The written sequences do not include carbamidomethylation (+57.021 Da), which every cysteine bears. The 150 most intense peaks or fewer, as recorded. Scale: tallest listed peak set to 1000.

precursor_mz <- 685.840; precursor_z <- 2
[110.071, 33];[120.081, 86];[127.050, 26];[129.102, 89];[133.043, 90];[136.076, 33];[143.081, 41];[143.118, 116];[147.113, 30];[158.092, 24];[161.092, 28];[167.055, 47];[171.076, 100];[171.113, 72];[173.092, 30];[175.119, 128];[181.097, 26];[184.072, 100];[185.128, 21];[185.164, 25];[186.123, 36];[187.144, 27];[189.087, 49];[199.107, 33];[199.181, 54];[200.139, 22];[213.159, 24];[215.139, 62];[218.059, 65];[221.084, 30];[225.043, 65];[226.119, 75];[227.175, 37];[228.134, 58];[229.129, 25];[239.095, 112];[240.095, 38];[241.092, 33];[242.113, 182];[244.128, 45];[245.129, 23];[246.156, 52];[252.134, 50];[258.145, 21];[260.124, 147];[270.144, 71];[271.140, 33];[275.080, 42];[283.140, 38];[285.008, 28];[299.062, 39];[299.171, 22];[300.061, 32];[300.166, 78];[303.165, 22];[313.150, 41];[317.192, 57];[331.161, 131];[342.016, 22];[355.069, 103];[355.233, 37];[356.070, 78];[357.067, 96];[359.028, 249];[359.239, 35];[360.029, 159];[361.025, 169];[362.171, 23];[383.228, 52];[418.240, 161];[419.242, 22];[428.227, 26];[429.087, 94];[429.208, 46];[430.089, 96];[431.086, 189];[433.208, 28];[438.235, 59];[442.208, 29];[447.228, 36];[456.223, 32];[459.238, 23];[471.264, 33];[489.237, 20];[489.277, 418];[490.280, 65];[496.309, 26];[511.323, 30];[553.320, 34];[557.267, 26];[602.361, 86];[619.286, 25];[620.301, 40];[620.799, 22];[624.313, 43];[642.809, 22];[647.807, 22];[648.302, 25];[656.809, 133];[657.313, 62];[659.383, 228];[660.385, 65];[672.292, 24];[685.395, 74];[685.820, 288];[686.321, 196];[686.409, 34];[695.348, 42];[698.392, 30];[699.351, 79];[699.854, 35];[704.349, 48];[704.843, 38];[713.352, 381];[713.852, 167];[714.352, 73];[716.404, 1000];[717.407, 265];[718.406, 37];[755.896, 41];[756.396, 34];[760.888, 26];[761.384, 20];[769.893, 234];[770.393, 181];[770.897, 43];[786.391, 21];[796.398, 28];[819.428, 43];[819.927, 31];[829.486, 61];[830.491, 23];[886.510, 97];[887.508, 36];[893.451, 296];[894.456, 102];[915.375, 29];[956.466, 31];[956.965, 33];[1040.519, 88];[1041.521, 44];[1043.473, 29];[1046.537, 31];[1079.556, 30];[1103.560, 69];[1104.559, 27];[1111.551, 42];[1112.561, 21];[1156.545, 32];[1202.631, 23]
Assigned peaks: imm(F) at 120.08; y1-H2O at 129.10; imm(Y) at 136.08; y1 at 147.11; a2 at 161.09; b2-H2O at 171.08; b2 at 189.09; b3-H2O at 242.11; y2-NH3 at 258.15; b3 at 260.12; a4 at 303.17; b4-H2O at 313.15; b4 at 331.16; y3 at 438.24; y7^2 at 447.23; b6-H2O at 557.27; y4 at 624.31; y5 at 695.35; y6 at 796.40; y7 at 893.45; y7 13C at 894.46; y8 at 1040.52; y8 13C at 1041.52; y9 at 1111.55; y9 13C at 1112.56
Shortlist: {"STAAFPTAWYQK": "99%"}
Mods: none
Chemical formula: C65H91N15O18
Calculated mass: 1369.6667 Da
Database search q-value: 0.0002

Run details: The sample was sourced from Phaffia rhodozyma. Recorded for this sample: strain: CBS 6938; material: cells; time: 12 h culture; extract: K-ε-GG ubiquitin remnant peptide enrichment. Digestion: trypsin. Instrument used: Q Exactive HF-X. Fragmentation used: HCD.